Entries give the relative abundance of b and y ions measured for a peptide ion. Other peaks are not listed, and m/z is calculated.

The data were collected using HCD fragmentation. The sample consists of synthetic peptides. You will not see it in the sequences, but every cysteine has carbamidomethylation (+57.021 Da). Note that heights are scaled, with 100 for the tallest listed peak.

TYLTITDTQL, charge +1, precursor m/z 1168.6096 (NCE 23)
260.160	8	y2
265.118	8	b2
361.208	11	y3
378.202	16	b3
476.235	5	y4
479.250	45	b4
577.283	74	y5
592.334	61	b5
690.367	35	y6
693.382	43	b6
791.415	34	y7
808.409	68	b7
904.499	29	y8
909.456	100	b8
1037.515	92	b9

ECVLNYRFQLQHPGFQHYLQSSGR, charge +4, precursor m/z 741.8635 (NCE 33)
175.119	20	y1
290.081	42	b2
319.172	16	y3
389.149	14	b3
406.204	24	y4
474.238	12	y8++
530.261	6	b12+++
534.263	51	y5
611.802	7	y10++
640.313	13	y11++
647.347	72	y6
688.839	100	y12++
729.372	16	y18+++
757.368	8	y13++
783.726	8	y19+++
794.888	6	b12++
810.410	57	y7
821.740	17	y20+++
843.414	5	b13++
859.435	34	y21+++
871.925	7	b14++
892.458	14	y22+++
947.469	37	y8
1009.489	6	b16++
1075.528	10	y9
1159.550	6	b18++
1222.596	5	y10
1279.618	12	y11
1376.671	25	y12

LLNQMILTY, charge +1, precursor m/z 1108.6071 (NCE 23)
469.277	11	b4
600.317	70	b5
713.401	100	b6
768.396	7	y6
826.486	63	b7
882.439	8	y7
927.533	63	b8

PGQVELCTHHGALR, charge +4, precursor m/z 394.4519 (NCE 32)
155.081	12	b2
175.119	21	y1
277.164	25	y5++
283.140	100	b3
288.203	6	y2
345.693	31	y6++
359.240	5	y3
382.208	39	b4
396.217	24	y7++
416.262	66	y4
476.233	68	y8++
511.251	21	b5
532.775	32	y9++
553.320	82	y5
597.296	4	y10++
690.379	22	y6
791.427	16	y7
951.458	3	y8